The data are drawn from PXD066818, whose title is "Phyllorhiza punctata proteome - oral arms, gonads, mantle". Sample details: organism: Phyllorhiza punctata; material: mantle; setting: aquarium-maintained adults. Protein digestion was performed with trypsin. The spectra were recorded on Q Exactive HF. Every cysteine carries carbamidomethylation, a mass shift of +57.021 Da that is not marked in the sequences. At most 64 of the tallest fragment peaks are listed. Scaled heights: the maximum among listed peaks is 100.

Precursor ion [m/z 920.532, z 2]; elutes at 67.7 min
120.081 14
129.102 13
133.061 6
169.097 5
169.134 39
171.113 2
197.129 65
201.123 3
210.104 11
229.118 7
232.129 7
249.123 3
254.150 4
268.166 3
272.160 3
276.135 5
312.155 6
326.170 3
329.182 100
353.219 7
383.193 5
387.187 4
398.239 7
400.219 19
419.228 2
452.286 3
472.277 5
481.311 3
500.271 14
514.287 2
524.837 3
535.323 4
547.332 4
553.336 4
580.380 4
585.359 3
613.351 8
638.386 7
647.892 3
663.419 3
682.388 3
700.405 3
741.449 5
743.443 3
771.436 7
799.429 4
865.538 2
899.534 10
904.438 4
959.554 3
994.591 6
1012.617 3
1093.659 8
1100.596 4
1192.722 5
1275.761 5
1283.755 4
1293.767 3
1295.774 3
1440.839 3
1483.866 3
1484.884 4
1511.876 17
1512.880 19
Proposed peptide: VETGILKPGVVVTFAPVN
P(correct): 0.99
Modified residues: none
Formula: C86H142N20O24
Cleavages seen: 13 of 17
Precursor neutral mass: 1839.049 Da
Peptide ends: one end was not made by the enzyme
Stretches of unproven order: V1-E2, T3-G4, P8-V10
Annotation:
immonium F	120.081
y1+	133.061
internal AP	169.097
internal PV-CO	169.134
internal GI	171.113
internal PV	197.129
a2+	201.123
b2+	229.118
y2+	232.129
internal TF	249.123
internal PGV	254.150
internal APV	268.166
internal TGI	272.160
b3-H2O+	312.155
y3+	329.182
internal PGVV	353.219
y4-NH3+	383.193
b4+	387.187
y4+	400.219
internal VTFA	419.228
internal PGVVV	452.286
a5+	472.277
b5+	500.271
b11++	547.332
internal PGVVVT	553.336
a6+	585.359
b6+	613.351
b13-H2O++	638.386
b7+	741.449
b10+	994.591
b11+	1093.659
b12+	1192.722
b13-H2O+	1275.761
b13+	1293.767
b14+	1440.839
b15+	1511.876
b15+ isotope	1512.880